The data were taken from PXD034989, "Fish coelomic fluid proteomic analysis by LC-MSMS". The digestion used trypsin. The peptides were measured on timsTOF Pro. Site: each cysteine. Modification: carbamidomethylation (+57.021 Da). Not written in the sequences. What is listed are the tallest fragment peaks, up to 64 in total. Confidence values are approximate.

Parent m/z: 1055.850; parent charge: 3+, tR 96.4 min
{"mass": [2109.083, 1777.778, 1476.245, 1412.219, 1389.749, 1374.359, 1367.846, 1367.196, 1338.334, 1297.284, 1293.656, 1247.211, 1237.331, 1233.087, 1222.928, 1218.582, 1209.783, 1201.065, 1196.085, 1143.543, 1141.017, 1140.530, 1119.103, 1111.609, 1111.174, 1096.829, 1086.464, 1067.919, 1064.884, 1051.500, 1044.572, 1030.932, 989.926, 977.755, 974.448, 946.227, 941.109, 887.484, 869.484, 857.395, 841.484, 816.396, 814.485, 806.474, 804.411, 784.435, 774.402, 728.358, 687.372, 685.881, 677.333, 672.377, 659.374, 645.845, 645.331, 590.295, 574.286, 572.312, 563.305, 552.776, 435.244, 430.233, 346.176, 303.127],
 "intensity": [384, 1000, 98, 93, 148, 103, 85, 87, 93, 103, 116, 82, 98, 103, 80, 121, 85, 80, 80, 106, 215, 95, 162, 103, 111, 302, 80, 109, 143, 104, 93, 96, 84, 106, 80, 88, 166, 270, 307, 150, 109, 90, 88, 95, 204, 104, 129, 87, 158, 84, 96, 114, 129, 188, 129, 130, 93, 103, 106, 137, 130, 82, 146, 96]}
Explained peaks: 1777.778 -> y15; 869.484 -> b8-H2O; 887.484 -> b8; 804.411 -> y7; 687.372 -> b6; 346.176 -> b3; 659.374 -> a6; 774.402 -> b7; 303.127 -> int(TNS); 574.286 -> b5
Leading candidate: M(+15.99)VVLDISLPTGFVPENEDLEM(+15.99)LTNSVDR
Confidence: very likely, 90%
Mods: oxidation on M1 and oxidation on M21
Elemental formula: C136H221N33O49S2
Calculated mass: 3164.5257 Da
Matched intensity: 29%
Backbone bonds with an ion: 7 of 27
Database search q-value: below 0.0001